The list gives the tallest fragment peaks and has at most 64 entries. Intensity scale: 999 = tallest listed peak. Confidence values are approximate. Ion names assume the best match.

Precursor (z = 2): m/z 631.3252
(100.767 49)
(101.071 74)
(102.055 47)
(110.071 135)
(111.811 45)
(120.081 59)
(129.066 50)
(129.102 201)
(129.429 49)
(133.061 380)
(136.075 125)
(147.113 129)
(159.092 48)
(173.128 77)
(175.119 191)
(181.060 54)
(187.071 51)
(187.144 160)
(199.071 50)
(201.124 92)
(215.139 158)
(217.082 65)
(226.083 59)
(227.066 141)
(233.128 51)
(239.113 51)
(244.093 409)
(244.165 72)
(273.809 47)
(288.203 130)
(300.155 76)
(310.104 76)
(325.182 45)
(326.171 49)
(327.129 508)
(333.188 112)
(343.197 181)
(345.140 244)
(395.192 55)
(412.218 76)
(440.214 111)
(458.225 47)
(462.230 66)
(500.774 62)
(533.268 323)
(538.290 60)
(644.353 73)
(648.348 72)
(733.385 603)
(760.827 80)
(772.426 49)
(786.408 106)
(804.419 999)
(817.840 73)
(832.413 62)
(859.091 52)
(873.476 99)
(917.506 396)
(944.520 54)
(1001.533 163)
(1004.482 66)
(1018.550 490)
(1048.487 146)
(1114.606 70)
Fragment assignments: immonium Q at 101.071, immonium E at 102.055, int(TV-CO) at 173.128, y1 at 175.119, int(TL-CO) at 187.144, int(ES-H2O) at 199.071, int(TV) at 201.124, int(TL) at 215.139, int(ES) at 217.082, b2-H2O at 226.083, b2-NH3 at 227.066, b2 at 244.093, int(VAE) at 300.155, b3-H2O at 327.129, y3 at 333.188, int(QTL) at 343.197, b3 at 345.140, b4-H2O at 440.214, b4 at 458.225, y4 at 462.230, y10-H2O^2+ at 500.774, y5 at 533.268, y7 at 733.385, y8-H2O at 786.408, y8 at 804.419, y9 at 917.506, y10-NH3 at 1001.533, y10 at 1018.550
Possible sequences:
1. DQTLATVAESAR, probability 99%
Modified residues: none | Elemental formula: C51H88N16O21 | Calculated mass: 1260.6310 Da | Intensity explained: 67% | Bonds covered: 8 of 11 | From protein: Probable arabinosyltransferase A (embA, P9WNL9) | Location: 473-484 | Organism: Mycobacterium tuberculosis | Precursor neutral mass: 1260.636 Da | Order taken from the database: D1-Q2, T6-V7, S10-A11

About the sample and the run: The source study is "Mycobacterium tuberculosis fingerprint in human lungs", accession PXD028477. Species listed for the study: Homo sapiens and Mycobacterium tuberculosis H37Rv. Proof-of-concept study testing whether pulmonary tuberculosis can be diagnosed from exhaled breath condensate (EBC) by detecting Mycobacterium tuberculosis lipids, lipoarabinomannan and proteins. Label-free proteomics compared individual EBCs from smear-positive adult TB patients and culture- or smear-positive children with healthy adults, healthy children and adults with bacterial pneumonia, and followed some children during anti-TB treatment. The proteins were cleaved with trypsin. Acquired on Q Exactive HF-X.